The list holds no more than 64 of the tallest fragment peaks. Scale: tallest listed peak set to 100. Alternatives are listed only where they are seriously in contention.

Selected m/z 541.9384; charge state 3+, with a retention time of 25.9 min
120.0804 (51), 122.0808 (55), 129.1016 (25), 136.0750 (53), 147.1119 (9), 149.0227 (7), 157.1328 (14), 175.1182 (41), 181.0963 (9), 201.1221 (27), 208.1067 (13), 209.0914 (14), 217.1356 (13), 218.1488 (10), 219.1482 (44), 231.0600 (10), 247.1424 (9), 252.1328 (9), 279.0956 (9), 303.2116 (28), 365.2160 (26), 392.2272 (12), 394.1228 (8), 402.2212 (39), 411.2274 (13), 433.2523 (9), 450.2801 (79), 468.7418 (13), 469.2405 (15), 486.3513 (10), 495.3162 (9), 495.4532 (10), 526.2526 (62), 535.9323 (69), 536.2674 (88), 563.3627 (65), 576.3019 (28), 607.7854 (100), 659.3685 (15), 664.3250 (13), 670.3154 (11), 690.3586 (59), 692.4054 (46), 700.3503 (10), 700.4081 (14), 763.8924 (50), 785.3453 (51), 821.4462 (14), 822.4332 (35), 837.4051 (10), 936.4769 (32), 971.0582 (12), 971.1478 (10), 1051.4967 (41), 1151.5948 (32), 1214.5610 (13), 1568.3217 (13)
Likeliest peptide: QPALYDDEELFKR
Estimated probability: 0.99
Formula: C73H110N18O24 | Theoretical neutral mass: 1622.7940 Da | Mass error: -0.4 ppm | Share of listed intensity explained: 64% | Bonds covered: 10 of 12 | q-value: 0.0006 | Protein match: Nucleolar GTP-binding protein 1 (SS50377_13320, V6M061) | Position in protein: 520-532 | Observed mass: 1622.793 Da | Residues whose order the peaks leave open: Q1-A3
Fragment annotation: 120.0804 imm. F | 136.0750 imm. Y | 175.1182 y1 | 208.1067 b2-H2O | 209.0914 b2-NH3 | 231.0600 DD internal | 279.0956 YD internal | 303.2116 y2 | 392.2272 b4-H2O | 394.1228 YDD internal | 402.2212 y6-H2O++ | 411.2274 y6++ | 433.2523 y3-NH3 | 450.2801 y3 | 468.7418 y7++ | 469.2405 y7++ isotope | 526.2526 y8++ | 535.9323 precursor-H2O+++ | 536.2674 precursor-H2O+++ isotope | 563.3627 y4 | 607.7854 y9++ | 664.3250 y10++ | 670.3154 b6-H2O | 692.4054 y5 | 785.3453 b7-H2O | 821.4462 y6 | 936.4769 y7 | 1051.4967 y8 | 1214.5610 y9

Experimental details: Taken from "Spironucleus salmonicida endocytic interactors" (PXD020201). The sample was sourced from Spironucleus salmonicida. Experimental condition: extract: native anti-HA co-immunoprecipitation eluate. Proteolytic enzyme: trypsin. The spectra were recorded on Orbitrap Fusion Lumos.